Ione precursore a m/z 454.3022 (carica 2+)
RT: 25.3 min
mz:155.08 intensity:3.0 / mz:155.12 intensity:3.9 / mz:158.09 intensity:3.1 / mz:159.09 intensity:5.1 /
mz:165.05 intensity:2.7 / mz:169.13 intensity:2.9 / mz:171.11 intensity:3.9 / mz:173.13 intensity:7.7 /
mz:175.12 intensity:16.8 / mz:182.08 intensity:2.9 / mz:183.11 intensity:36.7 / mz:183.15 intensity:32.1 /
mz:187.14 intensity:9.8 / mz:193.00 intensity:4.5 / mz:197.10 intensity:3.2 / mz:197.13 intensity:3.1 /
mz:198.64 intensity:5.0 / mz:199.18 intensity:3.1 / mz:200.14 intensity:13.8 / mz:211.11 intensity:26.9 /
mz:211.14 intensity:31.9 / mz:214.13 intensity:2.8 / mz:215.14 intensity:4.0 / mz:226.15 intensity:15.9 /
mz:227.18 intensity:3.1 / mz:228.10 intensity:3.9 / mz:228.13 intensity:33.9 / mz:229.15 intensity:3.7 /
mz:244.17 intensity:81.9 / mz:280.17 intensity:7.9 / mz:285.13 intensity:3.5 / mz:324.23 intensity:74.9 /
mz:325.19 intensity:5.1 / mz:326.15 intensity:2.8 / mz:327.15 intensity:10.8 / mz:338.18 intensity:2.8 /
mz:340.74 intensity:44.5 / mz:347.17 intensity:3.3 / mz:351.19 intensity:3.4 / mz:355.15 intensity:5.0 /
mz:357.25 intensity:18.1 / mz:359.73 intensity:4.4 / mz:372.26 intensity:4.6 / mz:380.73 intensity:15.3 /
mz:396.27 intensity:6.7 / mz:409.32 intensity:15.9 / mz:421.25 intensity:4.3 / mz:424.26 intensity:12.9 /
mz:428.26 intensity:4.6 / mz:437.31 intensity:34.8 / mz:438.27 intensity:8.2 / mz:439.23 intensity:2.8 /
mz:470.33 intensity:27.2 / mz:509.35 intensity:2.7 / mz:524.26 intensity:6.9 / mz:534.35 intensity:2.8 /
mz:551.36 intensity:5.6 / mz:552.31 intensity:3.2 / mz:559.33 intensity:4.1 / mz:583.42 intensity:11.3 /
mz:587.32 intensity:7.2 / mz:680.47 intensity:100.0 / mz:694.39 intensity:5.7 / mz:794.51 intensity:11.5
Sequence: INPILLPK
Reliability: 99%
Modifications: none | Theoretical neutral mass: 906.5902 Da | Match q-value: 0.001 | Precursor neutral mass: 906.590 Da
Peak labels:
183.15 internal PI-CO
199.18 internal IL-CO
200.14 a2
211.11 b2-NH3
211.14 internal PI
226.15 y2-H2O
227.18 internal IL
228.13 b2
244.17 y2
324.23 internal PIL
325.19 b3
340.74 y6^2
357.25 y3
421.25 b4-NH3
437.31 internal PILL
438.27 b4
470.33 y4
551.36 b5
583.42 y5
680.47 y6
794.51 y7

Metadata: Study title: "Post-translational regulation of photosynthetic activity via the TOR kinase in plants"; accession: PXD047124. Organism(s): Nicotiana benthamiana. Digestion enzyme: trypsin. Spectra were acquired by HCD fragmentation; the instrument was Q Exactive.